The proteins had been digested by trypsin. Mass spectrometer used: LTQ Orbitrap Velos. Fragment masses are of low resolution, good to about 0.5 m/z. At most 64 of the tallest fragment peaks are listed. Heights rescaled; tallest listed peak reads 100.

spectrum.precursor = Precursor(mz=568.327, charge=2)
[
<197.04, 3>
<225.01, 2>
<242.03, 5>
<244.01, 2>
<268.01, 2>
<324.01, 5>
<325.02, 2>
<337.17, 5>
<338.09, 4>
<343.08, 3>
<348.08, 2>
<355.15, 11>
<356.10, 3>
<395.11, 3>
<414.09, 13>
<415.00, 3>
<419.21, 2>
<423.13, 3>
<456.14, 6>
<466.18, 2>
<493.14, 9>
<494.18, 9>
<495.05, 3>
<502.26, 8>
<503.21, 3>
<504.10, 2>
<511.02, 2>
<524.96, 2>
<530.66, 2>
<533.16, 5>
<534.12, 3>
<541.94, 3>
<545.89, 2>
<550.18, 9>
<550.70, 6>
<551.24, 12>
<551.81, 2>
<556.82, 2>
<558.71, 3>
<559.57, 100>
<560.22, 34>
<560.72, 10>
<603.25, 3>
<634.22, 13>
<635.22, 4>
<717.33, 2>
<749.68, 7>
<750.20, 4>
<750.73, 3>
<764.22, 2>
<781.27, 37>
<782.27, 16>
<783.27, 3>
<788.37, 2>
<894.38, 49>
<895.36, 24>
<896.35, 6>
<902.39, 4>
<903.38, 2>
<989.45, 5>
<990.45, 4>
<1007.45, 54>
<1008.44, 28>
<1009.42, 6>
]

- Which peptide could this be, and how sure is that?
  LQIFKNTGSK (0.90)

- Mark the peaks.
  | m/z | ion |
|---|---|
| 225.01 | b2-NH3 |
| 242.03 | b2 |
| 337.17 | b3-H2O |
| 355.15 | b3 |
| 356.10 | b3 13C |
| 414.09 | b7-H2O++ |
| 502.26 | b4 |
| 503.21 | b4 13C |
| 559.57 | parent-H2O++ |
| 560.22 | parent-NH3++ |
| 634.22 | y6 |
| 635.22 | y6 13C |
| 781.27 | y7 |
| 782.27 | y7 13C |
| 894.38 | y8 |
| 895.36 | y8 13C |
| 902.39 | b8 |
| 903.38 | b8 13C |
| 989.45 | b9 |
| 990.45 | b9 13C |

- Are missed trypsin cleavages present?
  Count: 1. Location: after K5.

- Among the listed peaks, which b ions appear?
  b2, b3, b4, b8 and b9.

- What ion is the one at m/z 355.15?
  The annotation at m/z 355.15 is b3, which stands for the first 3 residues (LQI), charge 1+.

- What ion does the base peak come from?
  The peak at m/z 559.57 is the ion parent-H2O++, which here means the whole peptide after loss of water.